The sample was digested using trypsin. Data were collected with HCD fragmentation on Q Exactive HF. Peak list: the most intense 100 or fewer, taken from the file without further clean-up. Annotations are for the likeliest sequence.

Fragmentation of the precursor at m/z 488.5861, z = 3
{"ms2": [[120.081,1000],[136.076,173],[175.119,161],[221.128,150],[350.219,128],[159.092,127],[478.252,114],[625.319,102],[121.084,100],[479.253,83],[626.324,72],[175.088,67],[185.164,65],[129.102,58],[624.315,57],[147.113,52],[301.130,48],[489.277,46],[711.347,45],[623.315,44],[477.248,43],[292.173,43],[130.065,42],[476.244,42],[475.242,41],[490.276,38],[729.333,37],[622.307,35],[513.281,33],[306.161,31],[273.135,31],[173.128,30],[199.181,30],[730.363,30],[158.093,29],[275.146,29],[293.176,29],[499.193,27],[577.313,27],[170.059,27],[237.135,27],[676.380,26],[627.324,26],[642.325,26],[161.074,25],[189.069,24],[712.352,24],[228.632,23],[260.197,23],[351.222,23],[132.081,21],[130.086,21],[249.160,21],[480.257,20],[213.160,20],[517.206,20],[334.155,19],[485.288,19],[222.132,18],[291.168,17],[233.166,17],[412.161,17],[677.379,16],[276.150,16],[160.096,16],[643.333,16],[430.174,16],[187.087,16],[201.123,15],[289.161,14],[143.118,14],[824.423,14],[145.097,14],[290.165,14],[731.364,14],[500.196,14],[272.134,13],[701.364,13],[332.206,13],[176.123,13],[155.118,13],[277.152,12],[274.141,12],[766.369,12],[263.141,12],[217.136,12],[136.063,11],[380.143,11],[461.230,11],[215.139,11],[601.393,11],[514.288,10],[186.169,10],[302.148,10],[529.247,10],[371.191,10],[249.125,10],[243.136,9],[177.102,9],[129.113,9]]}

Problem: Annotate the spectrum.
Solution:
175.119  y1 +R
289.161  y2 +N
475.242  y3 +W
622.307  y4 +F
213.160  b2 +LV
350.219  b3 +H
513.281  b4 +Y
642.325  b5 +E
158.093  y1-NH3
272.134  y2-NH3
332.206  b3-H2O
624.315  b5-H2O
711.347  b6-H2O
824.423  b7-H2O
185.164  a2
485.288  a4
173.128  internal SI-CO
201.123  internal SI
237.135  internal VH
273.135  internal HY-CO
301.130  internal HY
306.161  internal FW-CO
334.155  internal FW
380.143  internal YES
412.161  internal HYE-H2O
430.174  internal HYE
517.206  internal HYES
120.081  imm F
129.113  imm R
136.076  imm Y
159.092  imm W
121.084  imm F isotope
160.096  imm W isotope
176.123  y1 isotope
186.169  a2 isotope
274.141  internal HY-CO isotope
351.222  b3 isotope
514.288  b4 isotope
643.333  b5 isotope
712.352  b6-H2O isotope

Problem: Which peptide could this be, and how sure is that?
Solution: LVHYESIFWNR, probability 99%

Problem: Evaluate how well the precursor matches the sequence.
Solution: Calculated m/z 488.5859 implies an error of +0.5 ppm.

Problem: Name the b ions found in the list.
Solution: b2, b3, b4 and b5.

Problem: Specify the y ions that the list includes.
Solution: y1, y2, y3 and y4.